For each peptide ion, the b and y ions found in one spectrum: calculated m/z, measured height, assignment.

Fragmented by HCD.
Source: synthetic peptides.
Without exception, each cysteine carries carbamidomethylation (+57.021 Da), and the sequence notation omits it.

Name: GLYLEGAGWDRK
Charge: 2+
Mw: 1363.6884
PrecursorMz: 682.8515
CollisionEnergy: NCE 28
ms2:
  147.113: 3  # y1
  171.113: 7  # b2
  303.214: 24  # y2
  334.176: 69  # b3
  395.204: 5  # y7++
  418.241: 6  # y3
  447.260: 13  # b4
  459.725: 8  # y8++
  516.267: 30  # y9++
  576.303: 8  # b5
  597.799: 62  # y10++
  604.320: 6  # y4
  633.324: 2  # b6
  654.341: 5  # y11++
  661.342: 32  # y5
  704.361: 5  # b7
  732.379: 15  # y6
  789.400: 100  # y7
  918.443: 82  # y8
  1031.527: 41  # y9
  1062.489: 5  # b10
  1194.590: 15  # y10
  1218.590: 2  # b11

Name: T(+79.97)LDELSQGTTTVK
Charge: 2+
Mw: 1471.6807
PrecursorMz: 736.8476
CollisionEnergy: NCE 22
ms2:
  147.113: 16  # y1
  246.181: 7  # y2
  295.105: 14  # b2
  347.229: 9  # y3
  410.132: 5  # b3
  448.277: 13  # y4
  532.285: 2  # y10++
  539.175: 13  # b4
  549.324: 8  # y5
  589.799: 7  # y11++
  606.346: 35  # y6
  646.341: 5  # y12++
  652.259: 12  # b5
  734.404: 29  # y7
  821.436: 100  # y8
  867.350: 2  # b7
  934.520: 36  # y9
  1063.563: 31  # y10
  1178.590: 30  # y11
  1291.674: 7  # y12

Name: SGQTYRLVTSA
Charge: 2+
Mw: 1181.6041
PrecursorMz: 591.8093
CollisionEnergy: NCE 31
ms2:
  145.061: 20  # b2
  177.087: 87  # y2
  273.119: 17  # b3
  278.135: 41  # y3
  347.169: 8  # b6++
  374.167: 8  # b4
  403.711: 10  # b7++
  453.246: 5  # b8++
  503.769: 10  # b9++
  547.285: 3  # b10++
  646.388: 12  # y6
  693.331: 22  # b6
  806.416: 39  # b7
  809.452: 35  # y7
  905.484: 100  # b8
  910.499: 72  # y8
  1006.532: 44  # b9
  1038.558: 4  # y9

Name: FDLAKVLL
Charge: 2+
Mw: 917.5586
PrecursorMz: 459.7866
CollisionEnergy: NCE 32
ms2:
  132.102: 38  # y1
  245.186: 22  # y2
  263.103: 100  # b2
  328.739: 3  # y6++
  344.254: 4  # y3
  376.187: 26  # b3
  447.224: 17  # b4
  472.349: 33  # y4
  543.386: 46  # y5
  575.319: 9  # b5
  656.471: 27  # y6
  674.387: 39  # b6
  771.497: 23  # y7
  787.471: 9  # b7

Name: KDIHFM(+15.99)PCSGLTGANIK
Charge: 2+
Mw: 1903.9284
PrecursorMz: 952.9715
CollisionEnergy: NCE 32
ms2:
  147.113: 18  # y1
  244.129: 6  # b2
  260.197: 15  # y2
  357.213: 15  # b3
  374.240: 22  # y3
  445.277: 9  # y4
  494.272: 47  # b4
  502.298: 24  # y5
  595.260: 5  # b10++
  603.346: 21  # y6
  641.341: 36  # b5
  651.802: 5  # b11++
  702.326: 9  # b12++
  730.837: 11  # b13++
  766.355: 23  # b14++
  773.452: 12  # y8
  774.869: 30  # y14++
  788.376: 38  # b6
  823.377: 20  # b15++
  831.411: 27  # y15++
  860.484: 9  # y9
  879.919: 11  # b16++
  888.924: 5  # y16++
  1117.567: 100  # y11
  1264.602: 16  # y12
  1302.597: 9  # b11
  1411.671: 18  # y13
  1645.746: 8  # b15